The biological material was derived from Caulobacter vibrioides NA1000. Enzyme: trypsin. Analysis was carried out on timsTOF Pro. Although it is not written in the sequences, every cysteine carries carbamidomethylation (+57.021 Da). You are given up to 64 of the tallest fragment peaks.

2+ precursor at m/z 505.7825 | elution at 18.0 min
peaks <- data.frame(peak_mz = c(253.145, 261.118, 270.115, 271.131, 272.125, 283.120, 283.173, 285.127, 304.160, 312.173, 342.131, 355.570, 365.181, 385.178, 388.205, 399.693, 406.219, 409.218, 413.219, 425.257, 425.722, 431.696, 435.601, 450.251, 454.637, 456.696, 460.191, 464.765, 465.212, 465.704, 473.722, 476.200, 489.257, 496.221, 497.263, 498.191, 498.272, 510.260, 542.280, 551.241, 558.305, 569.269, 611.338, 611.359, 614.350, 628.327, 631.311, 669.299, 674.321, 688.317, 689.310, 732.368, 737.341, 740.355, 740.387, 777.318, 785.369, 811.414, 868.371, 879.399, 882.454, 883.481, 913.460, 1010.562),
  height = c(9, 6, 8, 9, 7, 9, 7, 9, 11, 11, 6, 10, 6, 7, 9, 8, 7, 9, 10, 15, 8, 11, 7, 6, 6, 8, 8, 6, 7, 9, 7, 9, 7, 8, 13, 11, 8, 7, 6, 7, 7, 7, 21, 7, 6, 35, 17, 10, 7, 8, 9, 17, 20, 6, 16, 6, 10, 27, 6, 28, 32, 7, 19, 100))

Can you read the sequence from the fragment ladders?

Precursor m/z 505.7825, charge 2+, neutral mass 1009.550 Da.

y ladder, read from the C-terminal end, beginning with water plus a proton (19.018):
y2 312.173: +293.155 = perhaps H + R (order unknown)
y3 425.257: +113.084 = L/I
y4 611.338: +186.081 = W
y5 740.387: +129.049 = E
y6 811.414: +71.027 = A
y7 882.454: +71.040 = A
Mass difference, last y ion to MH+: 128.10 = K

These steps get as far as KAAEWL[293.155], leaving the gaps open. L stands for leucine or isoleucine, which have the same mass.

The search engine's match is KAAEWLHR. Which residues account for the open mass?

The gap of 293.155 is HR, calculated 293.160.
The whole peptide comes to 1009.546 Da, against 1009.550 measured.

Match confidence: 99%
Fragment ions: 312.173 is y2, 425.257 is y3, 611.338 is y4, 740.387 is y5, 811.414 is y6, 406.219 is y6 2+, 882.454 is y7, 569.269 is b5-NH3, 497.263 is p-NH3 2+